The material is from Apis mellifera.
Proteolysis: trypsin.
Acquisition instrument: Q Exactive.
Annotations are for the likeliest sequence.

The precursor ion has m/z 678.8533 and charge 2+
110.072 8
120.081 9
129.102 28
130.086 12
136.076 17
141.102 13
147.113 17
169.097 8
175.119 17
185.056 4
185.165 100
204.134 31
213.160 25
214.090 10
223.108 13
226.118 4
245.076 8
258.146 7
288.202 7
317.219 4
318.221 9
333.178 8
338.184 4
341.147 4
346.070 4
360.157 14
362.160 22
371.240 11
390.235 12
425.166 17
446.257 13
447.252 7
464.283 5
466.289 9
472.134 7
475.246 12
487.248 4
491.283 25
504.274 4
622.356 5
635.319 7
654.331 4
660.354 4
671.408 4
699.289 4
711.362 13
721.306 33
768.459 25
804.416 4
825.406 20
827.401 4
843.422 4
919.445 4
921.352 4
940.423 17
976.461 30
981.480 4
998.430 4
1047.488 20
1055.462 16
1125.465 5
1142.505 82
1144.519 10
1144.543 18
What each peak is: 147.113 = y(1)+, 333.178 = y(3)+, 446.257 = y(4)+, 804.416 = y(7)+, 919.445 = y(8)+, 976.461 = y(9)+, 1047.488 = y(10)+, 1144.543 = y(11)+, 213.160 = b(2)+, 129.102 = y(1)-H2O+, 130.086 = y(1)-NH3+, 258.146 = y(2)-H2O+, 185.165 = a(2)+, 226.118 = PAG internal, 341.147 = PAGD internal
Top hit: VLPAGDQTEIGEK
How sure: secure, 99%
Theoretical neutral mass: 1355.6933 Da
Mass error: -0.9 ppm
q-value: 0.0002
From protein: ABC-type glutathione-S-conjugate transporter (LOC412217, A0A7M7GLJ8)
Protein positions: 732-744
Neutral mass: 1355.692 Da